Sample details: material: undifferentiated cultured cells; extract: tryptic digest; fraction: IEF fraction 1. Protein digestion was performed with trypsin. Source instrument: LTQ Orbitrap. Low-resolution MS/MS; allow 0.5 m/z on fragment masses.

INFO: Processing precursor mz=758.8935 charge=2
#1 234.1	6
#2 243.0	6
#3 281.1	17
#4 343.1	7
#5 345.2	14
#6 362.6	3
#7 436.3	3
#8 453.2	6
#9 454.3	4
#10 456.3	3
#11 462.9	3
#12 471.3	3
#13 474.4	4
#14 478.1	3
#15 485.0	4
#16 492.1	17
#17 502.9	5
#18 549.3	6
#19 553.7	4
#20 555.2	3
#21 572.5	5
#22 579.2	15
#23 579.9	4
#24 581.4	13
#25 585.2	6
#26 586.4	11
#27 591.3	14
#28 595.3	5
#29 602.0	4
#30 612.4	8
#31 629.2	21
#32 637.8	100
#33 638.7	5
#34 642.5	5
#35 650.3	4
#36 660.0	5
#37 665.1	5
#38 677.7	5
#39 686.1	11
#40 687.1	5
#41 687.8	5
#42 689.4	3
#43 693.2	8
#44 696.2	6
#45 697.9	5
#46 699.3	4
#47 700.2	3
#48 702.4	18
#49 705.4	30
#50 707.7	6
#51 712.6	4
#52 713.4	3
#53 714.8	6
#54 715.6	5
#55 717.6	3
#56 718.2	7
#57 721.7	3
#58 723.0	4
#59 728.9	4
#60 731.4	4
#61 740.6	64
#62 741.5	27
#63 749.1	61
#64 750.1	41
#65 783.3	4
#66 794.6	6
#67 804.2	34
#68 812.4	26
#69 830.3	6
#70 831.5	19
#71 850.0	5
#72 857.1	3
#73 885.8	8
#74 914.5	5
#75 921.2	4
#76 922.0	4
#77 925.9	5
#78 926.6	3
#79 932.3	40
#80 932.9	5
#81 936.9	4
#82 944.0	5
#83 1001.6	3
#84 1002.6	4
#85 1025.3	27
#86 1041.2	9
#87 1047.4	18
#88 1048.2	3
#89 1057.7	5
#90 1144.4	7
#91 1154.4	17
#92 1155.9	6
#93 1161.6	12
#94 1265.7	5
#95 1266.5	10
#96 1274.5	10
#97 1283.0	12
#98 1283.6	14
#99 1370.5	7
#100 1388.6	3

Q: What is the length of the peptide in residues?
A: Peptide length = 13 residues.

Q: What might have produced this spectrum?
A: LELNDKVNVEESK
Match confidence: almost certain

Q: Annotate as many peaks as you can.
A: 234.1 y2, 243.0 b2, 345.2 y3-18, 453.2 b4-17, 492.1 y4, 581.4 y10^2, 585.2 b5, 591.3 y5, 637.8 y11^2, 696.2 b6-17, 702.4 y12^2, 705.4 y6, 804.2 y7, 812.4 b7, 914.5 y8-18, 932.3 y8, 1025.3 b9, 1047.4 y9, 1144.4 y10-17, 1154.4 b10, 1161.6 y10, 1266.5 b11-17, 1274.5 y11, 1283.6 b11, 1370.5 b12

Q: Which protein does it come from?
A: Uncharacterized protein Os08g0359500 (Os08g0359500, Q6YYB0), residues 55 to 67.

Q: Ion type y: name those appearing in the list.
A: y2, y4, y5, y6, y7, y8, y9, y10, y11 and y12.

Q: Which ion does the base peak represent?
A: m/z 637.8 = y11^2; the last 11 residues (LNDKVNVEESK), charge 2+.